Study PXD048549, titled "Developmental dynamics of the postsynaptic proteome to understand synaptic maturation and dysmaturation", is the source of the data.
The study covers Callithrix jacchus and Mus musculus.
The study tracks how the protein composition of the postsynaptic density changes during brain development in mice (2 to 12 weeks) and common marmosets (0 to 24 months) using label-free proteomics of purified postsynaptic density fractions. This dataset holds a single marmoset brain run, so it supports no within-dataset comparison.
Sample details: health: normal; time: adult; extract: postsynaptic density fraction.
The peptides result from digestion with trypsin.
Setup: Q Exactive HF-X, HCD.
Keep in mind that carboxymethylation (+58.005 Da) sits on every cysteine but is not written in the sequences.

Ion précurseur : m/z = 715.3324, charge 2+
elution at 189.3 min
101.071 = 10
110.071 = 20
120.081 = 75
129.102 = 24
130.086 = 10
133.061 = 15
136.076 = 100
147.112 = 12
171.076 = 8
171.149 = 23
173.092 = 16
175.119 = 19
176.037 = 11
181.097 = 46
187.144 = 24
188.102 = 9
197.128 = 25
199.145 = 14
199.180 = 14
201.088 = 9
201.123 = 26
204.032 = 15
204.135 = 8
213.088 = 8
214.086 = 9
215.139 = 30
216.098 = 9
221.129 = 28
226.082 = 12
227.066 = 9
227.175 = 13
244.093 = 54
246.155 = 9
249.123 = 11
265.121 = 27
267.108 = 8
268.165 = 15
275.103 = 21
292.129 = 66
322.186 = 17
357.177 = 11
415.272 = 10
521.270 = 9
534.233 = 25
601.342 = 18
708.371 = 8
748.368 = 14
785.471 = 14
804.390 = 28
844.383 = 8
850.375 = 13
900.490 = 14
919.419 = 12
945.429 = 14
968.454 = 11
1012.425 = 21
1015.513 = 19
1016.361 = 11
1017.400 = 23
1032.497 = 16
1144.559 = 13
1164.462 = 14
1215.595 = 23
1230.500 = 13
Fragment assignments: 101.071 imm(Q) | 110.071 imm(H) | 120.081 imm(F) | 197.128 y2-H2O | 215.139 y2 | 216.098 a2 | 226.082 b2-H2O | 227.066 b2-NH3 | 244.093 b2 | 357.177 b3 | 844.383 y7 | 945.429 y8
Call: DQLQTFSEEHPV - 0.85
Molecular formula: C62H92N16O23
Monoisotopic mass: 1428.6521 Da
Precursor error: -1.3 ppm
Backbone bonds with an ion: 5 of 11
Observed mass: 1428.650 Da
Stretches of unproven order: D1-Q2, F6-H10, P11-V12